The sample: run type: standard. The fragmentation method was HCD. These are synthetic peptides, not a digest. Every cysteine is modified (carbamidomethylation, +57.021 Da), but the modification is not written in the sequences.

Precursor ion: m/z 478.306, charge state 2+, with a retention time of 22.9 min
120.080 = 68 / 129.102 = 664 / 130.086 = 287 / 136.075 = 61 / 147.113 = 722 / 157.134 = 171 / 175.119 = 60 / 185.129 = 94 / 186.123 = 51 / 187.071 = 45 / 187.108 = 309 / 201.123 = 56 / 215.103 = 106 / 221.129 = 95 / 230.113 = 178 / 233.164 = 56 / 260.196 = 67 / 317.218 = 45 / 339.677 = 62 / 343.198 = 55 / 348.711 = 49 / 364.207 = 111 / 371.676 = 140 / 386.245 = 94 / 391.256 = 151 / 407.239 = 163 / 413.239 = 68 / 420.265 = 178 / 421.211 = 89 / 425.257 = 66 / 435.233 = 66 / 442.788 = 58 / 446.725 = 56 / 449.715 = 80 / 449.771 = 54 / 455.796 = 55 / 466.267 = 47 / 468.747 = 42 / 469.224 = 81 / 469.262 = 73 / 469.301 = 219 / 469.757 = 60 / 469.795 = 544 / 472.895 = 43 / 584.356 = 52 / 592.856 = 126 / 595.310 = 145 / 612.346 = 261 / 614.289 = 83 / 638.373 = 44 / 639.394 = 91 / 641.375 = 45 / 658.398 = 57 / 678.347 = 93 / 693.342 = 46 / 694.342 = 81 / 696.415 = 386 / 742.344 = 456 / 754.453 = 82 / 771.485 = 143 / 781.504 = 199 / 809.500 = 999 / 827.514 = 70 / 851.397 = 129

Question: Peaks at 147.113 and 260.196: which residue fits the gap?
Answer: Taking the difference yields 113.083, in agreement with leucine or isoleucine (L/I), residue mass 113.084.

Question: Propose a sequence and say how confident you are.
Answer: ALIRANGLK
Certainty: confident

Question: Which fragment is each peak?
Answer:
| m/z | ion |
|---|---|
| 129.102 | y1-H2O |
| 130.086 | y1-NH3 |
| 147.113 | y1 |
| 157.134 | a2 |
| 185.129 | b2 |
| 260.196 | y2 |
| 317.218 | y3 |
| 348.711 | b7^2+ |
| 386.245 | y7^2+ |
| 442.788 | y8^2+ |
| 469.301 | prec-H2O^2+ |
| 469.795 | prec-NH3^2+ |
| 639.394 | b6 |
| 641.375 | y6-NH3 |
| 658.398 | y6 |
| 696.415 | b7 |
| 754.453 | y7-NH3 |
| 771.485 | y7 |
| 781.504 | a8 |
| 809.500 | b8 |

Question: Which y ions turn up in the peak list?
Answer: y1, y2, y3, y6, y7 and y8.